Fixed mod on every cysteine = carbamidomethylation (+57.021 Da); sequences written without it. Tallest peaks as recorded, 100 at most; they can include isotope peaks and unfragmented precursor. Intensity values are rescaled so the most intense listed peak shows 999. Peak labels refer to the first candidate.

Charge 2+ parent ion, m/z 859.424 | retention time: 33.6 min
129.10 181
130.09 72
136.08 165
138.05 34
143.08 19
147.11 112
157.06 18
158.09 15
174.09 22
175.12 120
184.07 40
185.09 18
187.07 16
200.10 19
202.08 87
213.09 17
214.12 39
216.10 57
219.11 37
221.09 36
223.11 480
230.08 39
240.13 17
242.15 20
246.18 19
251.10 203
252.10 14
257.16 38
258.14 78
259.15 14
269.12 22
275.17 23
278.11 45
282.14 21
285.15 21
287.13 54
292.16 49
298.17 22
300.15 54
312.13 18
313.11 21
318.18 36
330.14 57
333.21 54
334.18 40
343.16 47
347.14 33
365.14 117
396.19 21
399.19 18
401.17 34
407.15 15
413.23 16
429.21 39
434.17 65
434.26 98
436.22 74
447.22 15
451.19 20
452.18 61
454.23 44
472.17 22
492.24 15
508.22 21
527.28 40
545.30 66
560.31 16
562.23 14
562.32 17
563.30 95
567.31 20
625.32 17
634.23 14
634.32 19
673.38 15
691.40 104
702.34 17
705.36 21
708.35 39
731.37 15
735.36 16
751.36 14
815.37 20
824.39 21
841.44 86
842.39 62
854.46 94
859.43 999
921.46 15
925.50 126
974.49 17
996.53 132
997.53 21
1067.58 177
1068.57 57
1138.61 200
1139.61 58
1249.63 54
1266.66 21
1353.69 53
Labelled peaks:
y(1): 147.11
y(2): 246.18
y(3): 333.21
y(4): 434.26
y(5): 563.30
y(6): 691.40
y(7): 854.46
y(8): 925.50
y(9): 996.53
y(10): 1067.58
y(11): 1138.61
y(12): 1266.66
y(13): 1353.69
b(2): 251.10
b(3): 365.14
b(4): 452.18
y(1)-H2O: 129.10
y(1)-NH3: 130.09
y(5)-H2O: 545.30
y(6)-H2O: 673.38
y(12)-NH3: 1249.63
y(12)-NH3 2+: 625.32
b(3)-H2O: 347.14
b(4)-H2O: 434.17
b(5)-H2O: 562.23
a(2): 223.11
parent 2+: 859.43
int(AA): 143.08
int(NS-CO): 174.09
int(NS-H2O): 184.07
int(QA): 200.10
int(NS): 202.08
int(AAA): 214.12
int(SQ): 216.10
int(KE-H2O): 240.13
int(KE): 258.14
int(SQA-H2O): 269.12
int(YN): 278.11
int(AAAA): 285.15
int(SQA): 287.13
int(YK): 292.16
int(NSQ-H2O): 312.13
int(NSQ): 330.14
int(NSQA): 401.17
int(AYKE): 492.24
imm Y: 136.08
int(KE) isotope: 259.15
y(9) isotope: 997.53
y(11) isotope: 1139.61
Potential peptides:
* SYNSQAAAAYKETSVK, 99%
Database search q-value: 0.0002 | Protein match: Flagellar secretion chaperone FliS (fliS, Q73RG9) | Organism: Treponema denticola | Neutral mass: 1716.833 Da

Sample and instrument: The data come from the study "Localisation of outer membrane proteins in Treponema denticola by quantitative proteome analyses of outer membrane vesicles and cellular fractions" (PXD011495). Organism of origin: Treponema denticola ATCC 35405. SDS-PAGE for 6 min, in-gel trypsin digestion, Orbitrap (Q Exactive) LC-MS/MS, label-free quantification with MaxQuant. Experimental condition: strain: ATCC 35405. The sample was digested using trypsin. Recorded on Q Exactive.